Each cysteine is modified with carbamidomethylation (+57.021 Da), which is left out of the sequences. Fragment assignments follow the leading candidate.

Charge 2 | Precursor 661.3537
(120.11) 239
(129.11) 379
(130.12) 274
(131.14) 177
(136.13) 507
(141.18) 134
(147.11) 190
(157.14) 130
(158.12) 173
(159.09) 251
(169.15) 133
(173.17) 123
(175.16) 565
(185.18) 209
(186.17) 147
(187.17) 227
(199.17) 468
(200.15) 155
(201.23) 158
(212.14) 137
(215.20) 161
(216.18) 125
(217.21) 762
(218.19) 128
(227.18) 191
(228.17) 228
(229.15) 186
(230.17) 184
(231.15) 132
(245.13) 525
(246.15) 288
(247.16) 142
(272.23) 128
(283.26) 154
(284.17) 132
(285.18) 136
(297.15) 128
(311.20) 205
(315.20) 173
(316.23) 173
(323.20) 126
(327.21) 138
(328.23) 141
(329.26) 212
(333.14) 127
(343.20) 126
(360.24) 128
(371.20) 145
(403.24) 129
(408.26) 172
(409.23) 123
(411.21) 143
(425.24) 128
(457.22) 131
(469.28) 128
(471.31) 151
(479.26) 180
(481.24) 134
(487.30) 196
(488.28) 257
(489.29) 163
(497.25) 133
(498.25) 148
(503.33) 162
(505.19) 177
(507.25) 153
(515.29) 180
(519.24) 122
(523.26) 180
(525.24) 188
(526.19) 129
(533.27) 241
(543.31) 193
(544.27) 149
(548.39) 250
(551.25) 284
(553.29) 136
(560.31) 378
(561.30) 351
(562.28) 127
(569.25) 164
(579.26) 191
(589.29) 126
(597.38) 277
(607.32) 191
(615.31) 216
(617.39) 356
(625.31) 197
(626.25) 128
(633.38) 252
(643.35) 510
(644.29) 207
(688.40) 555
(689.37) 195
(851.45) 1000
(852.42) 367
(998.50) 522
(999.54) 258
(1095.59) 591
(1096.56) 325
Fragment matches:
ion	m/z
y1 +R	175.16
y3 +QG	360.24
y4 +Q	488.28
y5 +E	617.39
y6 +A	688.40
y7 +Y	851.45
y8 +F	998.50
y9 +P	1095.59
b2 +LL	227.18
b4 +PF	471.31
y1-H2O	157.14
y1-NH3	158.12
y2-NH3	215.20
y3-NH3	343.20
a2	199.17
imm F	120.11
imm Y	136.13
y6 iso1	689.37
y7 iso1	852.42
y8 iso1	999.54
y9 iso1	1096.56
Proposed peptide: LLPFYAEQQGR
P(correct): 0.99
Could also be: none found
PTMs: none; Error: +7.7 ppm; Matched intensity: 32%; Bond coverage: 8 of 10; Source protein: Uncharacterized protein (25N14.160, Q586K1); Protein positions: 332-342; Organism: Trypanosoma brucei; Measured neutral mass: 1320.693 Da

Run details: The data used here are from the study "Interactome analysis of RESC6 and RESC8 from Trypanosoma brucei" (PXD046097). organism=Trypanosoma brucei. The study asks how the organizer protein RESC14 shapes protein interactions within the RNA editing substrate binding complex in Trypanosoma brucei mitochondria. RESC6 and RESC8 were TurboID-tagged in a RESC14 RNAi background, biotinylated mitochondrial proteins were pulled down with streptavidin, and the parental 29-13 cells served as the negative control. Biotin labelling (100 µM, 20 min), mitochondrial isolation, streptavidin bead pulldown, SDS-aided on-bead precipitation and trypsin digestion; nano-LC on a 65 cm CSH C18 column, Orbitrap Fusion Lumos, DDA with HCD and ion trap MS2. The sample: strain: procyclic form 29-13; material: mitochondrial extract; extract: streptavidin pulldown of biotinylated proteins; genotype: RESC8-TurboID, RESC14 RNAi. Peptides were produced with trypsin as the protease. Acquired on Orbitrap Fusion Lumos with HCD. Fragments were measured at unit resolution, so match them within 0.5 m/z.